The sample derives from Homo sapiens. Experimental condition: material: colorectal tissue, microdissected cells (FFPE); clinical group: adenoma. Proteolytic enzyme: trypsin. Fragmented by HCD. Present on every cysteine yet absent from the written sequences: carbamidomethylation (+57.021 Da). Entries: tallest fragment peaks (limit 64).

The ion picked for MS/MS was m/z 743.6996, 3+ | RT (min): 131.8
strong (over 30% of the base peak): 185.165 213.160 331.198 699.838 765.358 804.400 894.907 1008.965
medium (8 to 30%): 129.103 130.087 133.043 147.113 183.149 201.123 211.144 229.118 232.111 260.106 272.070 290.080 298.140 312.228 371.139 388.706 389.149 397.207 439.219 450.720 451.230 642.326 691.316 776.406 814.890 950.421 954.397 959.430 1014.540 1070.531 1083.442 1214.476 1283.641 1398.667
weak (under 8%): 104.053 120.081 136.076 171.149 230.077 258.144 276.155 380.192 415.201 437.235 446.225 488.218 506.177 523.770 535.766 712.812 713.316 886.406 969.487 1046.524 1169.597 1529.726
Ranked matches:
* LVVECVMN[Deamidated]NVTCTRIYEK: 99%
Molecular formula: C94H157N25O31S3 | Calculated monoisotopic mass: 2228.0639 Da | Precursor error: +5.8 ppm | Matched intensity: 67% | Bonds covered: 13 of 17 | Source protein: Fatty acid-binding protein 5 (FABP5, Q01469) | Protein's organism: Homo sapiens | Order not shown by the fragments: L1-V2, C12-I15
Assignments:
ion	m/z
a2	185.165
b2	213.160
y12²⁺	765.358
y14²⁺	894.907
y11²⁺	699.838
y16²⁺	1008.965
int. VEC	389.149
y15²⁺	959.430
y13²⁺	814.890
y10²⁺	642.326
int. VE	229.118
y1	147.113
int. CV-CO	232.111
int. VT	201.123
y8	1070.531
y11	1398.667
y10	1283.641
int. CV	260.106
y15-H2O²⁺	950.421
immonium C(cam)	133.043
int. VEC-H2O	371.139
b3	312.228
y1-H2O	129.103
int. EC-H2O	272.070
y3	439.219
int. EC	290.080
y1-NH3	130.087
y7	969.487
int. VVEC	488.218
y2	276.155
y9	1169.597
immonium M	104.053
int. N[Deamidated]N	230.077
immonium Y	136.076
int. CVMN[Deamidated]	506.177
y2-H2O	258.144
y8²⁺	535.766
Apparently also in the isolation window: YREANGLPIMESNCFDPSK, charge 3, m/z 743.34; its peaks: y3 331.198, y4 446.225, b6 691.316, b7 804.400, y8 954.397, b9 1014.540, y9 1083.442, y10 1214.476